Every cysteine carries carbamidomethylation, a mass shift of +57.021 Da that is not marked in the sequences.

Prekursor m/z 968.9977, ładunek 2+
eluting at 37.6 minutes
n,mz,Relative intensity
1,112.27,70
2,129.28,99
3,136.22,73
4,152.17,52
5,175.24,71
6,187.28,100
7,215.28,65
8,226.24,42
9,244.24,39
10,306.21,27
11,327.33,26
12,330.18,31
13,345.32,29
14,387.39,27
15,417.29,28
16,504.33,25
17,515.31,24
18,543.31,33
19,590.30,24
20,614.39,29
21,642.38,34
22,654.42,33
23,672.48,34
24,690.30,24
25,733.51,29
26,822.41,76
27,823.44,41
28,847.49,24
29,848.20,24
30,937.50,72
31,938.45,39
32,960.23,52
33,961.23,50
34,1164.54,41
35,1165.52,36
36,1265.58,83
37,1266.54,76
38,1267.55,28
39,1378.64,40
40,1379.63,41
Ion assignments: 175.24: y1; 417.29: y3; 822.41: y6; 937.50: y7; 1164.54: y9; 1265.58: y10; 1378.64: y11; 215.28: b2; 672.48: b6; 590.30: y4-17; 654.42: b6-18; 187.28: a2; 690.30: y5-18 or y11^2+; 960.23: p-18^2+; 823.44: y6 isotope; 938.45: y7 isotope; 1165.52: y9 isotope; 1266.54: y10 isotope; 1379.63: y11 isotope
Best hit: TLTDKLTNIDNTW(+3.99)NQR
Est. probability: 0.90
Chemical formula: C81H133N25O30
Precursor mass error: +8.2 ppm
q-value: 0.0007
From protein: Uncharacterized protein YgiM (ygiM, P0ADU0)
Neutral mass: 1935.981 Da
Order not shown by the fragments: T1-L2, T3-K5, N8-I9, N11-W13, N14-Q15

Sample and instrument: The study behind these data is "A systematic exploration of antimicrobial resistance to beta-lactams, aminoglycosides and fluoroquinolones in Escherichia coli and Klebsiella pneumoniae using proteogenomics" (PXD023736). The sample material stems from Escherichia coli. Experimental condition: material: cell pellet; medium: Mueller-Hinton II broth; time: overnight culture. Cleavage enzyme: trypsin. Acquisition: HCD on Orbitrap Fusion Lumos. Fragment tolerance: 0.5 m/z.